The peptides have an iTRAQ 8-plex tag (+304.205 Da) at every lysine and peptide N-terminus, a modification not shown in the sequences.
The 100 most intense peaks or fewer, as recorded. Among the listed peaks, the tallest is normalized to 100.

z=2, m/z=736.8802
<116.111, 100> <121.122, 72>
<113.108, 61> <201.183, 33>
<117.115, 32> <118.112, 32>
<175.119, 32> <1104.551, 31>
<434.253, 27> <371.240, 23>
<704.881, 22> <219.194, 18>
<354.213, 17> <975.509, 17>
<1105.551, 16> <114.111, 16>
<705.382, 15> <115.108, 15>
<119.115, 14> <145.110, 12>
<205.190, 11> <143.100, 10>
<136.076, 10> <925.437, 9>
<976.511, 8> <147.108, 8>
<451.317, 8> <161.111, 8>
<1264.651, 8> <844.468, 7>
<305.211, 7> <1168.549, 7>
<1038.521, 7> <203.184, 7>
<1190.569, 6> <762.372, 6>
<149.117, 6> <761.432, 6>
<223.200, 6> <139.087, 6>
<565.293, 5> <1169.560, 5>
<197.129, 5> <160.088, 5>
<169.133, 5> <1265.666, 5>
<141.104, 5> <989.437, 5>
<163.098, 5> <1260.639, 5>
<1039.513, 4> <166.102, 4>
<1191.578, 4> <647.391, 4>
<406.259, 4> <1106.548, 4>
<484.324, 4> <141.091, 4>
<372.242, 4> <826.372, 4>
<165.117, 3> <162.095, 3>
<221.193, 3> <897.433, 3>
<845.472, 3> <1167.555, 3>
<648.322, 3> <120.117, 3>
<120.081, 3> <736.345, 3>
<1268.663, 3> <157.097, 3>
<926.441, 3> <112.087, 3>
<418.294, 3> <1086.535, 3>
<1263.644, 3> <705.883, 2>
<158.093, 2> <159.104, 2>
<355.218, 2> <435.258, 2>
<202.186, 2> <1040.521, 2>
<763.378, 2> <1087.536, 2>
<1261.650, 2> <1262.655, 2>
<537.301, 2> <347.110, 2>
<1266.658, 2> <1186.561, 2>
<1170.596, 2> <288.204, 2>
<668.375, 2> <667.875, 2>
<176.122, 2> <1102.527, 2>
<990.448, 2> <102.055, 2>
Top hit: EMM(ox)NYIPVR, almost certain
Calculated monoisotopic mass: 1471.7470 Da
Precursor error: -0.8 ppm
Backbone bonds with an ion: 7 of 8
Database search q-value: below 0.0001
Source protein: High mobility group-T protein-like (A0A3Q1GMG2)
Protein's organism: Acanthochromis polyacanthus
Precursor neutral mass: 1471.746 Da
Matched peaks: 116.111 is tag reporter; 121.122 is tag reporter; 113.108 is tag reporter; 117.115 is tag reporter; 118.112 is tag reporter; 175.119 is y1; 434.253 is b1; 371.240 is y3; 704.881 is precursor-CH4SO^2+; 354.213 is y3-NH3; 975.509 is y8-CH4SO; 114.111 is tag reporter; 705.382 is precursor-CH4SO^2+ iso1; 115.108 is tag reporter; 119.115 is tag reporter; 136.076 is Imm-Y; 925.437 is b5-CH4SO; 976.511 is y8-CH4SO iso1; 844.468 is y7-CH4SO; 305.211 is whole tag; 1038.521 is b6-CH4SO; 762.372 is b4-CH4SO; 761.432 is y6; 565.293 is b2; 989.437 is b5; 647.391 is y5; 406.259 is a1; 484.324 is y4; 372.242 is y3 iso1; 826.372 is b4; 845.472 is y7-CH4SO iso1; 120.117 is tag reporter; 926.441 is b5-CH4SO iso1; 112.087 is Imm-R-NH3; 705.883 is precursor-CH4SO^2+ iso2; 158.093 is y1-NH3; 355.218 is y3-NH3 iso1; 435.258 is b1 iso1; 763.378 is b4-CH4SO iso1; 537.301 is a2; 176.122 is y1 iso1; 1102.527 is b6; 990.448 is b5 iso1; 102.055 is Imm-E

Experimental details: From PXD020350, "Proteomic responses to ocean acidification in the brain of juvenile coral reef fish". In terms of species, the sample is from Acanthochromis polyacanthus. Whole brain proteins from AllPrep flow-through, acetone precipitated, urea lysis, trypsin digestion, Sep-Pak desalting, iTRAQ 8-plex labelling of pooled samples, SCX fractionation into 15 fractions, nanoLC-MS/MS on Q Exactive HF, positive mode, top-10 HCD, three technical replicates. The sample: material: whole brain; time: juvenile, 5 weeks old; extract: protein, tryptic peptides, SCX fractionated; mixed channels: control and elevated CO2 (short-term, long-term, inter-generational) for sensitive and tolerant parental phenotypes. Protease for the digest: trypsin. The spectra were recorded on Q Exactive HF.